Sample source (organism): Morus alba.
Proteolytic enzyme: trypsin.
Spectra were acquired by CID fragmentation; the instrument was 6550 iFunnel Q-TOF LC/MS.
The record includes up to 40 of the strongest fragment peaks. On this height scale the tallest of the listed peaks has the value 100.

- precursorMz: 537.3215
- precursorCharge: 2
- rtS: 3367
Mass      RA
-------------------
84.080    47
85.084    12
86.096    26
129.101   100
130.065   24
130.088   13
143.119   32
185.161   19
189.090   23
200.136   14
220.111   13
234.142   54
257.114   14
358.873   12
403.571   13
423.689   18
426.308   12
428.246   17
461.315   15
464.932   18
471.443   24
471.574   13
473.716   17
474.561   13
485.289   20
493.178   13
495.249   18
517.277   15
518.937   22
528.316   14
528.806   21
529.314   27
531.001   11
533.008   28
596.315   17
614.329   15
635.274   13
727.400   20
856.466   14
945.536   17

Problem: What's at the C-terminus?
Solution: K, that is, lysine.

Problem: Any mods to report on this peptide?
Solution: Yes, modified as follows: deamidation on N4.

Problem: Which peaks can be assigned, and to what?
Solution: 234.14 -> y2 | 945.54 -> y8 | 200.14 -> b2 | 428.25 -> b4 | 614.33 -> b5 | 727.40 -> b6 | 129.10 -> y1-18 | 130.09 -> y1-17 | 596.32 -> b5-18 | 528.32 -> parent-18^2+ | 528.81 -> parent-17^2+ | 84.08 -> imm(K-17) | 86.10 -> imm(L/I)

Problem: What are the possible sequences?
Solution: KALN(deam)WLISK [very likely, 95%]